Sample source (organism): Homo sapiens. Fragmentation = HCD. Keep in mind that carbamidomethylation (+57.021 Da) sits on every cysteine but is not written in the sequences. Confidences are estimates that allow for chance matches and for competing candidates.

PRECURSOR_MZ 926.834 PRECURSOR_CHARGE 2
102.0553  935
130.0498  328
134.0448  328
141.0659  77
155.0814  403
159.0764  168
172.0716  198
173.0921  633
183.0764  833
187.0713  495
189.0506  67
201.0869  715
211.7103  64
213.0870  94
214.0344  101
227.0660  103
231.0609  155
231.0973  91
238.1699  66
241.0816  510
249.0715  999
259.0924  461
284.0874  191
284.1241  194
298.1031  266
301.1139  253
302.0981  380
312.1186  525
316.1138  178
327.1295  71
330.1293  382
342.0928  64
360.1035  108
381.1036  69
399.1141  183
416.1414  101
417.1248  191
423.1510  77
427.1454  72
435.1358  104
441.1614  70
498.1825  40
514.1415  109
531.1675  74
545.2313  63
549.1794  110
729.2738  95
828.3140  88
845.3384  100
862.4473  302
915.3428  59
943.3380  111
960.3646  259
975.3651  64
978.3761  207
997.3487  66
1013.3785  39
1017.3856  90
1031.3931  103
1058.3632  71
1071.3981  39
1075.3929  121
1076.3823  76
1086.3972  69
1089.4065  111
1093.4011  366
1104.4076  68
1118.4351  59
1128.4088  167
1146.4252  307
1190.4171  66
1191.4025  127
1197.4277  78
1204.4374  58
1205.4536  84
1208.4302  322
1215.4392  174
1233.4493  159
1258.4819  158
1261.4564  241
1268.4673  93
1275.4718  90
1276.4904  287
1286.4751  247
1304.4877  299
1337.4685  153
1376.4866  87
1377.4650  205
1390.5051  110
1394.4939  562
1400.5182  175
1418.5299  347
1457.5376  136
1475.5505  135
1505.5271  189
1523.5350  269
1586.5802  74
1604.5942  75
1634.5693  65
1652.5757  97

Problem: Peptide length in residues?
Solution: Residue count: 17.

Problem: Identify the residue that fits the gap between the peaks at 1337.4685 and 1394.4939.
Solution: Here the gap is 57.0254, a match for glycine (G) with its residue mass of 57.0215.

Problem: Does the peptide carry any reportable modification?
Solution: No, there is none to report.

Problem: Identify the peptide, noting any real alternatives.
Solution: EAEEGEDDRDSANGEDD - 0.99

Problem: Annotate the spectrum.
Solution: 102.0553 -> a1, 134.0448 -> y1, 141.0659 -> int SA-H2O, 159.0764 -> int SA, 172.0716 -> int NG, 173.0921 -> a2, 183.0764 -> b2-H2O, 187.0713 -> int EG, 201.0869 -> b2, 231.0609 -> y2-H2O, 231.0973 -> int EE-CO, 241.0816 -> int EE-H2O, 249.0715 -> y2, 259.0924 -> int EE, 284.0874 -> int GED-H2O, 298.1031 -> int EEG-H2O, 301.1139 -> int NGE, 302.0981 -> int GED, 312.1186 -> b3-H2O, 316.1138 -> int EEG, 330.1293 -> b3, 360.1035 -> y3-H2O, 416.1414 -> int NGED, 417.1248 -> y4-H2O, 435.1358 -> y4, 441.1614 -> b4-H2O, 498.1825 -> b5-H2O, 531.1675 -> y5-H2O, 549.1794 -> y5, 729.2738 -> b14-H2O++, 960.3646 -> y9-H2O, 978.3761 -> y9, 1013.3785 -> b9-H2O, 1031.3931 -> b9, 1075.3929 -> y10-H2O, 1076.3823 -> y10-NH3, 1093.4011 -> y10, 1128.4088 -> b10-H2O, 1146.4252 -> b10, 1190.4171 -> y11-H2O, 1191.4025 -> y11-NH3, 1205.4536 -> a11, 1208.4302 -> y11, 1215.4392 -> b11-H2O, 1233.4493 -> b11, 1276.4904 -> a12, 1286.4751 -> b12-H2O, 1304.4877 -> b12, 1337.4685 -> y12, 1376.4866 -> y13-H2O, 1377.4650 -> y13-NH3, 1394.4939 -> y13, 1400.5182 -> b13-H2O, 1418.5299 -> b13, 1457.5376 -> b14-H2O, 1475.5505 -> b14, 1505.5271 -> y14-H2O, 1523.5350 -> y14, 1586.5802 -> b15-H2O, 1604.5942 -> b15, 1634.5693 -> y15-H2O, 1652.5757 -> y15